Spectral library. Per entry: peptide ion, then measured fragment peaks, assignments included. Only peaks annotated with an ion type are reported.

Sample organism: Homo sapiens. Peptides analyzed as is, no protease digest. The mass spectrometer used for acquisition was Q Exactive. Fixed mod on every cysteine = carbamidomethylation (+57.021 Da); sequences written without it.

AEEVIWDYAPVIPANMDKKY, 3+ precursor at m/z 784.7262
(102.055,8) <imm E>
(136.076,9) <imm Y>
(159.091,14) <imm W>
(169.133,4) <int(PV-CO)>
(173.092,24) <a2>
(197.128,12) <int(PV)>
(201.087,49) <b2>
(201.123,8) <int(EV-CO)>
(229.118,8) <int(EV)>
(259.091,5) <int(EE)>
(279.097,4) <int(DY)>
(300.169,4) <int(IW)>
(302.111,14) <int(WD)>
(310.212,9) <int(PVI)>
(330.129,52) <b3>
(350.135,7) <int(DYA)>
(401.203,5) <a4>
(415.196,9) <int(IWD)>
(429.197,32) <b4>
(438.270,7) <y3>
(465.176,14) <int(WDY)>
(529.207,9) <int(PANMD)>
(536.212,12) <int(WDYA)>
(542.283,5) <b5>
(657.302,7) <int(PANMDK)>
(755.397,7) <y13++>
(812.905,6) <y14++>
(966.469,83) <y8>
(1076.542,4) <y18++>
(1077.520,5) <b19-NH3++>
(1079.549,11) <y9>
(1275.679,100) <y11>
(1346.712,4) <y12>
(1810.870,28) <y15>
Probability: 99%